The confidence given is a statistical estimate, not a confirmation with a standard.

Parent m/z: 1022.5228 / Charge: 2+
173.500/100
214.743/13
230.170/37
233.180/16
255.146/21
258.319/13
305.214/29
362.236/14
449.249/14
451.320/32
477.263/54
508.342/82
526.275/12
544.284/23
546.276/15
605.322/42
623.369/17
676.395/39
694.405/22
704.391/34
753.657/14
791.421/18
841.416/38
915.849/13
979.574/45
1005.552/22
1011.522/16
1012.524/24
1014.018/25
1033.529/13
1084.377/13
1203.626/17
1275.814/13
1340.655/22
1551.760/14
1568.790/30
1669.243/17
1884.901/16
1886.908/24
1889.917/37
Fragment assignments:
ion	m/z
y2-NH3	255.146
tag ion	305.214
b1	362.236
b2	477.263
y5-H2O	526.275
y5	544.284
b3	605.322
a4	676.395
b4	704.391
b5	791.421
y8	841.416
y10	1011.522
parent-NH3²⁺	1014.018
b7	1033.529
b9	1203.626
y13	1340.655
Candidates, best first:
1. [+304.2071]-GDQVSQNGLPAEQGSPR (confident, 99%)
PTMs: a TMTpro tag on the N-terminus
Calculated monoisotopic mass: 2043.0306 Da
Precursor error: +0.2 ppm
Bond coverage: 8 of 16
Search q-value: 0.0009
Observed mass: 2043.031 Da

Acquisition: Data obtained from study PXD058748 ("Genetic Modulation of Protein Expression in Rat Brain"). Taxon: Rattus norvegicus. Conditions of this sample: material: whole brain. Protein cleavage by trypsin. MS/MS on Orbitrap Fusion, fragmentation by HCD.